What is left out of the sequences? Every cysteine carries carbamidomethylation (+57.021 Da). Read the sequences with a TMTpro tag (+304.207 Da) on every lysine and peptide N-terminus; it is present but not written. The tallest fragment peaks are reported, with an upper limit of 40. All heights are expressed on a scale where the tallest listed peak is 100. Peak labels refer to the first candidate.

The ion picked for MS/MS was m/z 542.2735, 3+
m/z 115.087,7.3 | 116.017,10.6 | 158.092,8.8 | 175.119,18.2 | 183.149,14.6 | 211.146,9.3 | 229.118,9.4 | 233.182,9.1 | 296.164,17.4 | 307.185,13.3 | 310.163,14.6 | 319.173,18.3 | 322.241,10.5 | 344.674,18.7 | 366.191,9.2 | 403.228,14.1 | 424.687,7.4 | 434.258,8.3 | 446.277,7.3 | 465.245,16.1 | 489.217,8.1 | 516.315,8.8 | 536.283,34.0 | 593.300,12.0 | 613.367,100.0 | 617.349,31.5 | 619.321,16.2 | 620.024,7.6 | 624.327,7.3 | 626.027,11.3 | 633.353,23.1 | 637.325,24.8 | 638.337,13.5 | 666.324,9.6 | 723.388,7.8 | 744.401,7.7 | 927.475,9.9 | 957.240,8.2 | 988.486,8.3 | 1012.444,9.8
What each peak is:
| m/z | ion |
|---|---|
| 175.12 | y1 +R |
| 403.23 | y3 +LD |
| 516.32 | y4 +I |
| 613.37 | y5 +P |
| 307.19 | y5++ |
| 988.49 | y8 +CSQ |
| 465.25 | b1 +C |
| 536.28 | b2 +A |
| 637.33 | b3 +T |
| 1012.44 | b6 +CSQ |
| 158.09 | y1-NH3 |
| 619.32 | b3-H2O |
| 183.15 | internal PI-CO |
| 211.15 | internal PI |
| 229.12 | internal LD |
Top hit: CATCSQPILDR, near certain, 99%
Modified residues: only the fixed ones | Chemical formula: C60[13C]7H114N18[15N]2O22S2 | Calculated mass: 1623.8034 Da | Precursor mass error: -2.9 ppm | Protein: Thyroid receptor-interacting protein 6 (TRIP6, Q15654) | Location: 339-349 | Precursor neutral mass: 1623.799 Da

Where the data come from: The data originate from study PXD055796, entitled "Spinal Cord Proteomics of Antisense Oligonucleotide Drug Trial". Sample organism: Homo sapiens. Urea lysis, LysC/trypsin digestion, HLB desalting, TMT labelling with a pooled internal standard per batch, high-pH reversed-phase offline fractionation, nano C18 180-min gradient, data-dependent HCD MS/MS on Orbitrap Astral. Experimental condition: run type: fraction series; material: spinal cord tissue; extract: high-pH reversed-phase peptide fraction; fraction: 60. The digest was prepared with trypsin. The peptide ions were fragmented by HCD; the mass spectrometer was Orbitrap Astral.